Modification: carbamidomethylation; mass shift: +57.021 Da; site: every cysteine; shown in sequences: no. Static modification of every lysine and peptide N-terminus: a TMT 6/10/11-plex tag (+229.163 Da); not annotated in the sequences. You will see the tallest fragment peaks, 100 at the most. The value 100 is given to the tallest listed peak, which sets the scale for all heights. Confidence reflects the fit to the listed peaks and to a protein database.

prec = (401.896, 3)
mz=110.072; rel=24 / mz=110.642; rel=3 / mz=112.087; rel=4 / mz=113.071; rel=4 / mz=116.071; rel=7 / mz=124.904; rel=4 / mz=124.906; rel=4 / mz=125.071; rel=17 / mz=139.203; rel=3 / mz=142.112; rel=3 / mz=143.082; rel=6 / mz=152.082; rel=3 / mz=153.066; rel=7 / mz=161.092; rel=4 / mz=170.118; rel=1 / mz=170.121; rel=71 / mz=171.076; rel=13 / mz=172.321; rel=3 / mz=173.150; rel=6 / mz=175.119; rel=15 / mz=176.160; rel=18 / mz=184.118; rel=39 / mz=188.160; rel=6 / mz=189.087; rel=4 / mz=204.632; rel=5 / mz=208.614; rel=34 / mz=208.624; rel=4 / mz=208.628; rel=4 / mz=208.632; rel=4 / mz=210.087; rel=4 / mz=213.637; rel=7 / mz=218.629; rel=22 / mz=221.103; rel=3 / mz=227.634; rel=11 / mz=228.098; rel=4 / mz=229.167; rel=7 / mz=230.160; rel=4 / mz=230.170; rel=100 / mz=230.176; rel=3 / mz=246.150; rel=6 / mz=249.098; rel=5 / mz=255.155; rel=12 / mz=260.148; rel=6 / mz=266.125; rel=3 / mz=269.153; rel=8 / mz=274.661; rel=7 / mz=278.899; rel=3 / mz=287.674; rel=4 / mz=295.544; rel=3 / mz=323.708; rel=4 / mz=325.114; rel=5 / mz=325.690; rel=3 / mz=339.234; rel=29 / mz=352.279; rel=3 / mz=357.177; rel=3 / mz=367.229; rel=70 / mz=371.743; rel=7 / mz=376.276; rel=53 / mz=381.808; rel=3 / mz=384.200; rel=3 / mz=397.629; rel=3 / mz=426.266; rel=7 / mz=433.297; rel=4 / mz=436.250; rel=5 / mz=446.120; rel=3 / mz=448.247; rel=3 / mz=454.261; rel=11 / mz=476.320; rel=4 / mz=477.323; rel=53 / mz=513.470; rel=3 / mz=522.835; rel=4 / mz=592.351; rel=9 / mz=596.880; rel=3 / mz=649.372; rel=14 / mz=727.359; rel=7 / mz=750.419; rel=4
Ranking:
  HSTGDTK (confidence 0.99)
PTMs: only the fixed ones; Elemental formula: C45[13C]8H88N12[15N]2O17; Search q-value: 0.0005; Measured neutral mass: 1202.666 Da
What each peak is: 376.276 is y1, 477.323 is y2, 592.351 is y3, 649.372 is y4, 750.419 is y5, 367.229 is b1, 184.118 is b1++, 454.261 is b2, 227.634 is b2++, 727.359 is b5, 230.160 is y2-H2O++, 287.674 is y3-H2O++, 436.250 is b2-H2O, 218.629 is b2-H2O++, 269.153 is b3-H2O++, 339.234 is a1, 426.266 is a2, 161.092 is internal ST-CO, 171.076 is internal ST-H2O, 189.087 is internal ST, 110.072 is Imm-H, 230.170 is intact tag

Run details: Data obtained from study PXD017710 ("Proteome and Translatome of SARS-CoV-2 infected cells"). The sample was prepared from Homo sapiens. Recorded for this sample: run type: fraction series; material: cells; fraction: 7. Protease for the digest: trypsin. Spectra were recorded on Q Exactive HF using HCD fragmentation.